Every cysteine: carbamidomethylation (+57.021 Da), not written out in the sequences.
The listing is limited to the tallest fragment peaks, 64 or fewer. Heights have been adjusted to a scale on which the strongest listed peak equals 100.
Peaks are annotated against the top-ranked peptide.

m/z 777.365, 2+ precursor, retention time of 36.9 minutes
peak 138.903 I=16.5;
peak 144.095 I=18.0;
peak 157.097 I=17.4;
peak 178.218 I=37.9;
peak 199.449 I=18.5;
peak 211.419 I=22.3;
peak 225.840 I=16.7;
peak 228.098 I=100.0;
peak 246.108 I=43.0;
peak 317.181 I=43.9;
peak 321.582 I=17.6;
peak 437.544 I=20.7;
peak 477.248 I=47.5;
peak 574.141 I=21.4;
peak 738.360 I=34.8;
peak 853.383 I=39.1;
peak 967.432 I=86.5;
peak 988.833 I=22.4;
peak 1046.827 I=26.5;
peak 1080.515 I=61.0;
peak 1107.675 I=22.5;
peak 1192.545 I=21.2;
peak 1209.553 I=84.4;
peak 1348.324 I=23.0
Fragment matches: y4 477.248; y6 +FN 738.360; y7 +D 853.383; y8 +N 967.432; y9 +L 1080.515; y10 +E 1209.553; b3 +TSG 246.108; b3-H2O 228.098; GV internal 157.097
Ranking: {"TSGVELNDFNCGLK": "99%"}
Formula: C65H104N18O24S | Calculated monoisotopic mass: 1552.7192 Da | Intensity explained: 60% | Bond coverage: 7 of 13

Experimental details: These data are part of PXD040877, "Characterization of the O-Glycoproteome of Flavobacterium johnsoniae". Species sampled: Flavobacterium johnsoniae UW101. Conditions of this sample: strain: UW101; extract: SDS-PAGE gel bands, trypsin digest. Protease: trypsin. Spectrometer: Orbitrap Fusion Lumos.